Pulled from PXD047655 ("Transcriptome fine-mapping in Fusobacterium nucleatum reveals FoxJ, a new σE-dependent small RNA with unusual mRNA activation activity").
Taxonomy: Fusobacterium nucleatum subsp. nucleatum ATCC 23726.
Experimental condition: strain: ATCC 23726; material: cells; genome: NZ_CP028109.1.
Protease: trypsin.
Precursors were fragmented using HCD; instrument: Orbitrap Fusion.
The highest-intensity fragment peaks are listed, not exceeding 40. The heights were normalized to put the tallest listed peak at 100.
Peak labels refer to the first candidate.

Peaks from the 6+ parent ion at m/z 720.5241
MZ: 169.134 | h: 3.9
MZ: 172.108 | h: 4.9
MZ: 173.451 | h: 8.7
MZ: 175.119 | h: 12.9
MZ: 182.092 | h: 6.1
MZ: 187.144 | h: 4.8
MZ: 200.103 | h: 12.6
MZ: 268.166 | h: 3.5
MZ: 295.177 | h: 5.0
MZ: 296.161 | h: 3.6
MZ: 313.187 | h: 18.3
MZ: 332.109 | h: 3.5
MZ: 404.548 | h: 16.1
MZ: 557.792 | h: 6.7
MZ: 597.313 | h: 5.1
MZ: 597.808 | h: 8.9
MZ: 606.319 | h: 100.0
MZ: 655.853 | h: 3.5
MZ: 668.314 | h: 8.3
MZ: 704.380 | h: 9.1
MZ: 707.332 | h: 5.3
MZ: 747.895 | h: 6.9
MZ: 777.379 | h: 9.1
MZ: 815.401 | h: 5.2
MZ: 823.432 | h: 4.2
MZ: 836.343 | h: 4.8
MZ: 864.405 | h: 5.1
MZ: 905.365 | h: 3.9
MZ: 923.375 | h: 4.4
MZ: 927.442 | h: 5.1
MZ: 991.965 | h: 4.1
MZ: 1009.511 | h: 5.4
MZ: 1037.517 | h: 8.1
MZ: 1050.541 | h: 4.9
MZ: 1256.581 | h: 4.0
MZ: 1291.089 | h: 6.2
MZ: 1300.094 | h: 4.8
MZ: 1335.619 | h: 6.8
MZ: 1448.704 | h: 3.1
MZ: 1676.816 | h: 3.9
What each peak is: 175.119 = y1, 557.792 = y9^2+, 606.319 = y10^2+, 404.548 = y10^3+, 655.853 = y11^2+, 704.380 = y12^2+, 747.895 = y13^2+, 927.442 = y16^2+, 991.965 = y17^2+, 707.332 = y18^3+, 777.379 = y20^3+, 200.103 = b2, 313.187 = b3, 597.313 = y10-H2O^2+, 597.808 = y10-NH3^2+, 182.092 = b2-H2O, 295.177 = b3-H2O, 296.161 = b3-NH3, 815.401 = b15-H2O^2+, 172.108 = a2, 268.166 = int. PGL, 332.109 = int. EDS
Likeliest peptide: QAIPTIQEIHQSDADLLDPLHEDEDSPVPGLTHRYPDR
ID confidence: fairly high, 90%
Other contenders: none in contention
Calculated monoisotopic mass: 4317.0938 Da; Matched intensity: 73%; Cleavages seen: 12 of 37; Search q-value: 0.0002; From protein: L-lysine 2,3-aminomutase (kamA, Q8RHX4); Location: 81-118; Order taken from the database: Q1-A2, P4-D18, P19-L20, D23-D25, G30-D37